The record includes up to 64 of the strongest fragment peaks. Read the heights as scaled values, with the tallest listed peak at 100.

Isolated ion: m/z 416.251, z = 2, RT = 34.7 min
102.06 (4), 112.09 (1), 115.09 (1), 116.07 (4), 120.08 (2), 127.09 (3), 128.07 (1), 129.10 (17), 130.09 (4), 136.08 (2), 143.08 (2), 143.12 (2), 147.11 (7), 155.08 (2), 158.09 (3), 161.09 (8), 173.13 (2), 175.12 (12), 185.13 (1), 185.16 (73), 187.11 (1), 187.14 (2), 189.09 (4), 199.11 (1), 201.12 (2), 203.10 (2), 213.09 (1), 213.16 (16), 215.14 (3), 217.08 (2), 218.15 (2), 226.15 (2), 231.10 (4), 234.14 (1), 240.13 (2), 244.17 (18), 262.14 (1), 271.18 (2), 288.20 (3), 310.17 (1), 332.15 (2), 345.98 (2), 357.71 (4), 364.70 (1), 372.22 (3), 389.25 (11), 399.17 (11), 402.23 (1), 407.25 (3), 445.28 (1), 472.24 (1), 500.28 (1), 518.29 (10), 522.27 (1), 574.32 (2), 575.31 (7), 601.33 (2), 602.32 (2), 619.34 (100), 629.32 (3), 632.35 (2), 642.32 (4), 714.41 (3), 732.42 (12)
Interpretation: VITETLR, likely; or VLTETLR, long shot
The sequence fits with Ile and with Leu.
Measured neutral mass: 830.487 Da
Identified fragments under the best match: y1 = 175.12, y2 = 288.20, y3 = 389.25, y4 = 518.29, y5 = 619.34, y5^2 = 310.17, y6 = 732.42, b2 = 213.16, y1-NH3 = 158.09, y2-NH3 = 271.18, y3-NH3 = 372.22, y4-H2O = 500.28, y5-H2O = 601.33, y5-NH3 = 602.32, y6-H2O = 714.41, y6-H2O^2 = 357.71, a2 = 185.16, p-H2O^2 = 407.25, internal IT-CO = 187.14, internal TE-CO = 203.10, internal TE-H2O = 213.09, internal IT = 215.14, internal TE = 231.10, internal TET = 332.15, immonium E = 102.06, immonium R-NH3 = 112.09

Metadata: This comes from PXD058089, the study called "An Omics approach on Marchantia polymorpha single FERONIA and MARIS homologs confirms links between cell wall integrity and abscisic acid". The sample originates from Marchantia polymorpha. Sample conditions: run type: fraction series; material: thallus with rhizoids; pooled conditions: Tak-1, Tak-2, Mpfer-1, Mpmri-1; extract: strong cation exchange fractionation; fraction: SCX fraction 6. Proteolysis was carried out with trypsin. Note that the data were acquired on Q Exactive Plus with HCD fragmentation.